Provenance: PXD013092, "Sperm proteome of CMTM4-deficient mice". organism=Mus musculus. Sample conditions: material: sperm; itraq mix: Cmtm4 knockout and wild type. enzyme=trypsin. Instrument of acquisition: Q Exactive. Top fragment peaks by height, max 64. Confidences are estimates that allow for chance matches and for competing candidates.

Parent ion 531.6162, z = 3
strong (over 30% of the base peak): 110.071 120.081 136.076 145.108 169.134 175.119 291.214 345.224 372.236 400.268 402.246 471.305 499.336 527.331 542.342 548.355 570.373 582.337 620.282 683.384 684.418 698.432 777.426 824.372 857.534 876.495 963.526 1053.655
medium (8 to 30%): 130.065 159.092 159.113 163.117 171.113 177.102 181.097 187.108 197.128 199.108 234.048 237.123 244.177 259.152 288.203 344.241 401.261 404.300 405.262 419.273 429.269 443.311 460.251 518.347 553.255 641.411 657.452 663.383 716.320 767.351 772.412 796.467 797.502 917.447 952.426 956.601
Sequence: [+144.1021]-NIVAVGAGFC[+57.0215]DGLR
Estimated confidence: very high, 99%
Chemical formula: C66[13C]3H113N20[15N]O20S
Protein's organism: Mus musculus
Residues the ladder does not order: none
Identified fragments: 120.081 -> imm. F | 145.108 -> whole tag | 175.119 -> y1 | 259.152 -> b1 | 288.203 -> y2 | 344.241 -> a2 | 345.224 -> y3 | 372.236 -> b2 | 443.311 -> a3 | 460.251 -> y4 | 471.305 -> b3 | 542.342 -> b4 | 553.255 -> y11-NH3 2+ | 620.282 -> y5 | 641.411 -> b5 | 698.432 -> b6 | 767.351 -> y6 | 824.372 -> y7 | 952.426 -> y9